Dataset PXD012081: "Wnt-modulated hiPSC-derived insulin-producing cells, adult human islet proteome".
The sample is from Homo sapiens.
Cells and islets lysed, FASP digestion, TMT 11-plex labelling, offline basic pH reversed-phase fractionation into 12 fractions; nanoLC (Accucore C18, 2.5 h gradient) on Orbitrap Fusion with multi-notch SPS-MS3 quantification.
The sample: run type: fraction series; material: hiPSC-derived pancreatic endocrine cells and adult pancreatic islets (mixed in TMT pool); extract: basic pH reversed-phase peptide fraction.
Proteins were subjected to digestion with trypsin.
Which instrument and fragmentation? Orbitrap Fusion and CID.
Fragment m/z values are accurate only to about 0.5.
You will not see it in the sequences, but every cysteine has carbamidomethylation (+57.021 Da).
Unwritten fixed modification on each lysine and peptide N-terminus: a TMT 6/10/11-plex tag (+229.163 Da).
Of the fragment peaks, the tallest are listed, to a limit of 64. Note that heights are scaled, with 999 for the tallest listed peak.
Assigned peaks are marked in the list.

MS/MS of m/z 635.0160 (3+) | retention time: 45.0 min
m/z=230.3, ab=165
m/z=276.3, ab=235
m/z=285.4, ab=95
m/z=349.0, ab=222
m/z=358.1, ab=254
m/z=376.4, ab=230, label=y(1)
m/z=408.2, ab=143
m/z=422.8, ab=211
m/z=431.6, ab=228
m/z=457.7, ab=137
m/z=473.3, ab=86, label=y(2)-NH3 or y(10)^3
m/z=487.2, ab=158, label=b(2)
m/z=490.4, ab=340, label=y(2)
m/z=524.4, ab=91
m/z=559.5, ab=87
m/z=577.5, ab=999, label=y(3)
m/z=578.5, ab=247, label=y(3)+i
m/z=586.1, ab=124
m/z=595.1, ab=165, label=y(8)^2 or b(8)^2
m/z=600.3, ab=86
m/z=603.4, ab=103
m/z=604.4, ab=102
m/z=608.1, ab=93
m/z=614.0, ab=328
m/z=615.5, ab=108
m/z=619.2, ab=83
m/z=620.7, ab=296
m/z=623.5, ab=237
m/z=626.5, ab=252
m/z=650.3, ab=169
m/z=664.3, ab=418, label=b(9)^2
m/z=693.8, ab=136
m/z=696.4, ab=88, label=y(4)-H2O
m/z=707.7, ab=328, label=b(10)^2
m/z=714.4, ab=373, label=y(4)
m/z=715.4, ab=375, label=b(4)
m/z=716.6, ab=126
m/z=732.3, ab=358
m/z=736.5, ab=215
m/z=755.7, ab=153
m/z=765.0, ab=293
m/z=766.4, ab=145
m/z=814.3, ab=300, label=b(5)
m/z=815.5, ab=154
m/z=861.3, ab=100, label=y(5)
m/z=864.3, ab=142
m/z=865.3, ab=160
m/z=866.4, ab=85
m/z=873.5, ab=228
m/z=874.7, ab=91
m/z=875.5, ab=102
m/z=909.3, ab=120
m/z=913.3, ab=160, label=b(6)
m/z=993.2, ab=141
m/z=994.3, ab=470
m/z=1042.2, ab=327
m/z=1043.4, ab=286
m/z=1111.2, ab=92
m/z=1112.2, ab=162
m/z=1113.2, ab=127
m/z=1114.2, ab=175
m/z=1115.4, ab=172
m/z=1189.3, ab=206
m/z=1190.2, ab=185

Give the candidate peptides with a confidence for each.
EQVEVVEFHSNK
Confidence: 0.99
Other candidates: n/a

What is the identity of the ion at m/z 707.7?
The peak at m/z 707.7 is assigned to b(10)^2, which represents the first 10 residues (EQVEVVEFHS), charge 2+.

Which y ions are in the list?
y1, y2, y3, y4 and y5.